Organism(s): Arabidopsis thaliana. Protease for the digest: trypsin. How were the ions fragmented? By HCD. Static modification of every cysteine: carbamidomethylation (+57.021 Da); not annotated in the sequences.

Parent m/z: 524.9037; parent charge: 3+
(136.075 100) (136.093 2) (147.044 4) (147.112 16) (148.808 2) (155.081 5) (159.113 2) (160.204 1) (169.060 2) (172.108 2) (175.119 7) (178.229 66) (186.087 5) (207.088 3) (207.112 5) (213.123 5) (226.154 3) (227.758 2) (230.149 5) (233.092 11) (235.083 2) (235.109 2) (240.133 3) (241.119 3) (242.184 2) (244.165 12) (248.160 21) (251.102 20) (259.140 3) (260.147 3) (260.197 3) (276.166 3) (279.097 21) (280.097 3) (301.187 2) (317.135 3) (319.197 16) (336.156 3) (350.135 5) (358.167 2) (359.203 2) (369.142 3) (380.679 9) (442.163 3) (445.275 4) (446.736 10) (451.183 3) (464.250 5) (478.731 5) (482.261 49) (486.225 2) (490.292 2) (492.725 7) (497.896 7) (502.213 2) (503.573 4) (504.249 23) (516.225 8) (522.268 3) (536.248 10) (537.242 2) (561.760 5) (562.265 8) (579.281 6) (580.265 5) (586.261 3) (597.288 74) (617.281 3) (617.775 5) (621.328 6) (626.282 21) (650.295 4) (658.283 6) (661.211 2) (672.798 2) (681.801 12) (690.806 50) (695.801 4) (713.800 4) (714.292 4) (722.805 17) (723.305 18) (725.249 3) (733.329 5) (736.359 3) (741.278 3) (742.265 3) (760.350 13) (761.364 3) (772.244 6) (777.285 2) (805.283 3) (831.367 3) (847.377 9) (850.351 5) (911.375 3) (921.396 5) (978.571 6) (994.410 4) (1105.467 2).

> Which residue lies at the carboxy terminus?
Arginine, i.e. R.

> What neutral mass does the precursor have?
By the relation M = (m/z − 1.00728) × 3, M is 1571.689 Da.

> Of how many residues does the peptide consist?
12 residues in total.

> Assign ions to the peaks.
136.075 -> imm Y; 175.119 -> y1; 230.149 -> a2; 240.133 -> b2-H2O; 241.119 -> b2-NH3; 259.140 -> y2-NH3; 276.166 -> y2; 359.203 -> y3-CH4SO; 446.736 -> y7-CH4SO²⁺; 478.731 -> y7²⁺; 502.213 -> b4; 503.573 -> precursor-CH4SO³⁺; 504.249 -> y8-CH4SO²⁺; 522.268 -> y4-CH4SO; 536.248 -> y8²⁺; 586.261 -> y4; 626.282 -> y10-CH4SO²⁺; 658.283 -> y10²⁺; 690.806 -> y11-CH4SO²⁺; 713.800 -> y11-H2O²⁺; 714.292 -> y11-NH3²⁺; 722.805 -> y11²⁺; 723.305 -> y11²⁺ iso1; 736.359 -> y6-CH4SO

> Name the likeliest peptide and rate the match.
KEEDDRDVYM[Oxidation]TR
Confidence: 0.99
Other candidates: none

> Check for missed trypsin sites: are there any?
Yes: after K1 and R6 (2 in all).